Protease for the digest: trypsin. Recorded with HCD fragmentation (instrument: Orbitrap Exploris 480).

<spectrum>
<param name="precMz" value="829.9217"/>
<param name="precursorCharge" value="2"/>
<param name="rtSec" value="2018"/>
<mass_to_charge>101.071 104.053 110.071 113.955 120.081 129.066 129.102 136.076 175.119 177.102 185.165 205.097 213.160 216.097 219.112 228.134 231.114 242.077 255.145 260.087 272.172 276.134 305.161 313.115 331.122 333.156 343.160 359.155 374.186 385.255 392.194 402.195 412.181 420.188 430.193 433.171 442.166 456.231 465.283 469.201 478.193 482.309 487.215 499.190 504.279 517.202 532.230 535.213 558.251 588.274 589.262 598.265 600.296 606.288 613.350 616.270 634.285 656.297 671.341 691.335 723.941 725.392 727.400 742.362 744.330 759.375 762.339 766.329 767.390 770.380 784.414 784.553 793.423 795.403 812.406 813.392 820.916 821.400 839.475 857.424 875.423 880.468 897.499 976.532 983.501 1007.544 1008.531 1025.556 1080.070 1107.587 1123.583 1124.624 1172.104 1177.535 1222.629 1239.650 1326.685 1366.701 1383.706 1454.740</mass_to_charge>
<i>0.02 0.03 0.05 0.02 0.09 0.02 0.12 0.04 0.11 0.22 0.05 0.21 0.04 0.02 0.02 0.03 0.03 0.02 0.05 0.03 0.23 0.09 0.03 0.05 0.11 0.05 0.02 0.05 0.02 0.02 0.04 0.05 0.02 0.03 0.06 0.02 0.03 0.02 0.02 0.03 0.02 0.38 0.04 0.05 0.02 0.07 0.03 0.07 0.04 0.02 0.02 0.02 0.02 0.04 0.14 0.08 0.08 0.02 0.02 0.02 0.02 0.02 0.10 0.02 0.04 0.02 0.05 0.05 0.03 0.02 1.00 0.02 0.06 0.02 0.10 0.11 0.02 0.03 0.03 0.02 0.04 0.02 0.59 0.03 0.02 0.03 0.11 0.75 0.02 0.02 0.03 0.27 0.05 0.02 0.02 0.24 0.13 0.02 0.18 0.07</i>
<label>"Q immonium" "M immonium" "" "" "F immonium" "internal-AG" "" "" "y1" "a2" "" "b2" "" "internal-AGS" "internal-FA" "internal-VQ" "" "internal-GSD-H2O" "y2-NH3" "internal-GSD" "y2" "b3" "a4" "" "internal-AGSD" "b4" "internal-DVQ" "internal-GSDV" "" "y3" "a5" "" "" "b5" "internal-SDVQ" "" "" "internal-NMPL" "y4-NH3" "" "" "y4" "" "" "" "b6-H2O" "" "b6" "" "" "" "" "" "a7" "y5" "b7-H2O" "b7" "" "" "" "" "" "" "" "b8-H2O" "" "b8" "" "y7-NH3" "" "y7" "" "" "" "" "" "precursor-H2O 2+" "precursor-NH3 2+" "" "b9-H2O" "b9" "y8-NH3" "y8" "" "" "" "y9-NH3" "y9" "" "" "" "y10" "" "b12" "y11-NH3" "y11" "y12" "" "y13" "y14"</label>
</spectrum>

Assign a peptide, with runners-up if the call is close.
* GFAGSDVQIGNMPLPR: very high, 99%

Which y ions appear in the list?
y1, y2, y3, y4, y5, y7, y8, y9, y10, y11, y12, y13 and y14.

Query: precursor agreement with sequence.
Calculated m/z: 829.9196; error: +2.5 ppm.